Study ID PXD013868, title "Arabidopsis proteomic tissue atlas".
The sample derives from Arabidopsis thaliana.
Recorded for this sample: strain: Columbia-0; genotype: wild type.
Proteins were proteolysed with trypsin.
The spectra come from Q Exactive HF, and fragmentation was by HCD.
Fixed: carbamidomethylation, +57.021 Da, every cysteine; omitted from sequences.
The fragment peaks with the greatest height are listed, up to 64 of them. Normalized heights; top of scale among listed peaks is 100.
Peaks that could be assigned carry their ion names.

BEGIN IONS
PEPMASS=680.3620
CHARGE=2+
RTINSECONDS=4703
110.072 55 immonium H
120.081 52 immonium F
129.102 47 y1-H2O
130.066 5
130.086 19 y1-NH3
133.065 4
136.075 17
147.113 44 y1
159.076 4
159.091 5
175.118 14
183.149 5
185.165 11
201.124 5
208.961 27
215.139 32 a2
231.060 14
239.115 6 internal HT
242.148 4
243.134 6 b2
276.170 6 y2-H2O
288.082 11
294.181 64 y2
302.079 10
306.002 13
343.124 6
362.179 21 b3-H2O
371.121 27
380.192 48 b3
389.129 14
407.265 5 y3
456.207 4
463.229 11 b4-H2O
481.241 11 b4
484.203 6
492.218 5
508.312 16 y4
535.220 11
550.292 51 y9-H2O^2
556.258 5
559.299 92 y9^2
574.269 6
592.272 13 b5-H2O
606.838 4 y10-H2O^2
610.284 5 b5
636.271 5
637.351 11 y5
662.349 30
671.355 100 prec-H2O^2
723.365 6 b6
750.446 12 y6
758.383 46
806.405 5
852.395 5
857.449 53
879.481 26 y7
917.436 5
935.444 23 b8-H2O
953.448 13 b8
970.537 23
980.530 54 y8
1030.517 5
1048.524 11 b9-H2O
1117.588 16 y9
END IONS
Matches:
- ELHTEIETIFK, probability 0.99
Theoretical neutral mass: 1358.7082 Da | Precursor mass error: +0.9 ppm | Bonds covered: 9 of 10 | Measured neutral mass: 1358.709 Da | Order taken from the database: E1-L2